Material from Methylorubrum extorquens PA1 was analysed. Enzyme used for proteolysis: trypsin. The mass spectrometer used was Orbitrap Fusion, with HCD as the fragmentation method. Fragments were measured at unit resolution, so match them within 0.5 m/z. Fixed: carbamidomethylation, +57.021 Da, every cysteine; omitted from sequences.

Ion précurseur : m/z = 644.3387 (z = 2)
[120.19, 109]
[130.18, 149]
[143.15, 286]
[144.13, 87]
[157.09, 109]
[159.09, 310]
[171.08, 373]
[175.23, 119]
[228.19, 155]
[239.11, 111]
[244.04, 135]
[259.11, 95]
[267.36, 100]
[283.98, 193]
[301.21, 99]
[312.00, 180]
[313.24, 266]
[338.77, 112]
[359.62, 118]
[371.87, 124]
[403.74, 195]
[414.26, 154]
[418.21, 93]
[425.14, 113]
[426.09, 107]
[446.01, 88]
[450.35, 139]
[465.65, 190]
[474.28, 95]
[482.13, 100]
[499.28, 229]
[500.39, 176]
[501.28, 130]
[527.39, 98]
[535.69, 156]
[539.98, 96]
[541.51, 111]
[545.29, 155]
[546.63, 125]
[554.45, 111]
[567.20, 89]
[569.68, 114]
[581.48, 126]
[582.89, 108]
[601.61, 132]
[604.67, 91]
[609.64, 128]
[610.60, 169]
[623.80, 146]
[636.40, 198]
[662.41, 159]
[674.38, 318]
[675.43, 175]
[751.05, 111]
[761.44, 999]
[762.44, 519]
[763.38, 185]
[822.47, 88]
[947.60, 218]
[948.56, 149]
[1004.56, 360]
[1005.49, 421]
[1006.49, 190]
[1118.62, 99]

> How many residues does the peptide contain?
Number of residues: 12.

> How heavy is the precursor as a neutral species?
1286.663 Da, the result of (m/z minus 1.00728) times 2.

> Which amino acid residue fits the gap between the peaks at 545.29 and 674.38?
With a residue mass of 129.04, glutamate (E) matches the gap of 129.09.

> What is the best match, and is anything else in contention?
1) GLLGWSEADLAR (99%)

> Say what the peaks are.
143.15: a2, 157.09: y1-H2O, 159.09: W immonium, 171.08: b2, 175.23: y1, 228.19: y2-H2O, 313.24: a4, 474.28: y4, 499.28: a5, 527.39: b5, 545.29: y5, 674.38: y6, 675.43: y6 13C, 761.44: y7, 762.44: y7 13C, 947.60: y8, 948.56: y8 13C, 1004.56: y9

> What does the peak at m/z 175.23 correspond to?
Peak at m/z 175.23, assigned y1: the last residue (R), charge 1+.